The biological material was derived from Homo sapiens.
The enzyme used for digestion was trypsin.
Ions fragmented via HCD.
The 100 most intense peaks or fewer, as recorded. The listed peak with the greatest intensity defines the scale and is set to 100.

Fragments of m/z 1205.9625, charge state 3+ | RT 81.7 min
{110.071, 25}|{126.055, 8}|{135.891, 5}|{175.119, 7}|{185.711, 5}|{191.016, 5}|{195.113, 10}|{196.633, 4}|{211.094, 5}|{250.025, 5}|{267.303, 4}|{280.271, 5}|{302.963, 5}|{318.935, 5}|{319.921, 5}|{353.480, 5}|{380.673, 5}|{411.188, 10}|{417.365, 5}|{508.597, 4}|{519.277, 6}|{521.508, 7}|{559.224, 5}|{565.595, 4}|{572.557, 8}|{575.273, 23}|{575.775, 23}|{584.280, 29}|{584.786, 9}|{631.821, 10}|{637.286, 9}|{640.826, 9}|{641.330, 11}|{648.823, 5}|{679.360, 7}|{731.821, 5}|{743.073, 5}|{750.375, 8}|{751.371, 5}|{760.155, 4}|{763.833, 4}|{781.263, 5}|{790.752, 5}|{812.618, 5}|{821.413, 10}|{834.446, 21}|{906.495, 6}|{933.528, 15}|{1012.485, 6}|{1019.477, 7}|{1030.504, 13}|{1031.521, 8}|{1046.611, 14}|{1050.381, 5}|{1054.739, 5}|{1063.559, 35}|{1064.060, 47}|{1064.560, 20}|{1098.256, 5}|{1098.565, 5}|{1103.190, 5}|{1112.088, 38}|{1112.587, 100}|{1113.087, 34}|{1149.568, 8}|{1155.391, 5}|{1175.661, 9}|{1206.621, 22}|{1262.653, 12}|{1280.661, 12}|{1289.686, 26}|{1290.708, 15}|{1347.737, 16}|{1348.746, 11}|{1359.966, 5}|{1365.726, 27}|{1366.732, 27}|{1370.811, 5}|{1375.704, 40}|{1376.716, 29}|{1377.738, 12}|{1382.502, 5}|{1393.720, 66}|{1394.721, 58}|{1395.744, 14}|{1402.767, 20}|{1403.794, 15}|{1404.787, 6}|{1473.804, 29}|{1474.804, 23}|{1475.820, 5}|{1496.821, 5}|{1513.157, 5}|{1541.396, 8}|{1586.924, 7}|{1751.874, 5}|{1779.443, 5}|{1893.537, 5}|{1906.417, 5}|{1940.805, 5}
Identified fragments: y20^2+ iso1 at 1112.587, b12 at 1393.720, b12 iso1 at 1394.721, y19^2+ iso1 at 1064.060, b12-18 at 1375.704, y20^2+ at 1112.088, y19^2+ at 1063.559, y20^2+ iso2 at 1113.087, b10^2+ at 584.280, y13 at 1473.804, b12-18 iso1 at 1376.716, a12 iso1 at 1366.732, a12 at 1365.726, y11 at 1289.686, imm(H) at 110.071, b10-17^2+ at 575.775, y13 iso1 at 1474.804, b10-18^2+ at 575.273, y7 at 834.446, y12 at 1402.767, y19^2+ iso2 at 1064.560, y8 at 933.528, y9 at 1046.611, b9 at 1030.504, b11 at 1280.661, b11-18 at 1262.653, b11^2+ iso1 at 641.330, b11-18^2+ at 631.821, PP internal at 195.113, PPSE internal at 411.188, b10^2+ iso1 at 584.786, PPPSEE internal at 637.286, b11^2+ at 640.826, y10 at 1175.661, y1 at 175.119, y14 at 1586.924, y4 at 519.277, b9-18 at 1012.485, b20-18^2+ at 1098.565, y13 iso2 at 1475.820
Top hit: [+42.0106]-SGNTFRPEVHLLPPPSEELALNELVTLTC[+57.0215]LAR
Match confidence: 90%
Molecular formula: C160H259N43O50S
Precursor error: -3.0 ppm
Residues the ladder does not order: S1-V9, P14-E18, T26-T28, C29-A31